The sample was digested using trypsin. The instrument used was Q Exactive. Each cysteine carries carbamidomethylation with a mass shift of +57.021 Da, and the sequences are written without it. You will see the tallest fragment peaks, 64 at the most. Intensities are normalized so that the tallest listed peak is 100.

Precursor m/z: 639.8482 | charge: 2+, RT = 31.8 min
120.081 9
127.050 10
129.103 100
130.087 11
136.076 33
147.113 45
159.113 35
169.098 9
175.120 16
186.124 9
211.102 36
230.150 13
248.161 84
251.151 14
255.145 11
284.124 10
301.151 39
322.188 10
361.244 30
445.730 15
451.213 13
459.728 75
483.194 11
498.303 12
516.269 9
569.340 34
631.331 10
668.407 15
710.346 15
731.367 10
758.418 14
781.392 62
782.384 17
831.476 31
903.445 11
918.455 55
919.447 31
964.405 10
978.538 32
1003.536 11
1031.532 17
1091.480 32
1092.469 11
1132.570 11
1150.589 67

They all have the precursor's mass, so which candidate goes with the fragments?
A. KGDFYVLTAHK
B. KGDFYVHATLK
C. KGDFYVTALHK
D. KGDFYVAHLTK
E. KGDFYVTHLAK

Option D. b and y ions with a match: 10 for A, 13 for B, 10 for C, 18 for D and 10 for E.

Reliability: 0.99
Ions assigned: 120.081 (imm(F)); 129.103 (y1-H2O+); 130.087 (y1-NH3+); 136.076 (imm(Y)); 147.113 (y1+); 169.098 (b2-NH3+); 186.124 (b2+); 230.150 (y2-H2O+); 248.161 (y2+); 251.151 (int HL); 284.124 (b3-NH3+); 301.151 (b3+); 322.188 (int AHL); 361.244 (y3+); 451.213 (b8-NH3++); 459.728 (b8++); 498.303 (y4+); 516.269 (b9++); 569.340 (y5+); 631.331 (p-NH3++); 668.407 (y6+); 710.346 (b6+); 781.392 (b7+); 831.476 (y7+); 918.455 (b8+); 978.538 (y8+); 1003.536 (a9+); 1031.532 (b9+); 1132.570 (b10+); 1150.589 (y10+)